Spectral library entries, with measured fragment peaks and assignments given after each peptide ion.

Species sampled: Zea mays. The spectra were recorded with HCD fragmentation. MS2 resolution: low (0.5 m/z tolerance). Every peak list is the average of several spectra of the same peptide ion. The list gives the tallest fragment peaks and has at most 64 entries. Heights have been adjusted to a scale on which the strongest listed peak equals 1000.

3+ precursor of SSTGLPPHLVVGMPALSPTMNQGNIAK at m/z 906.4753
171.2 <79>
218.2 <94> [y2]
282.2 <125>
333.2 <56> [b4]
341.3 <51>
400.4 <38>
418.3 <73> [a5]
446.3 <81> [b5]
612.4 <48>
630.5 <117> [y6]
700.5 <143>
717.6 <61>
726.5 <61> [y7-H2O]
743.5 <61>
744.5 <193> [y7]
745.5 <64> [y7 iso1]
803.6 <62>
831.6 <271>
832.6 <115>
875.5 <168> [y8]
990.6 <70>
1055.6 <56> [y10-H2O]
1073.6 <1000> [y10]
1074.6 <513> [y10 iso1]
1088.7 <161> [b11]
1089.8 <88> [b11 iso1]
1137.0 <92> [y22++ or b23++]
1145.7 <238> [b12]
1146.7 <101> [b12 iso1]
1160.6 <514> [y11]
1161.7 <240> [y11 iso1]
1162.7 <92>
1163.7 <56>
1164.8 <44>
1199.8 <85>
1273.8 <122> [y12]
1276.8 <513> [b13]
1277.7 <275> [b13 iso1]
1278.7 <129>
1444.9 <103> [b15]
Posterior probability: 99%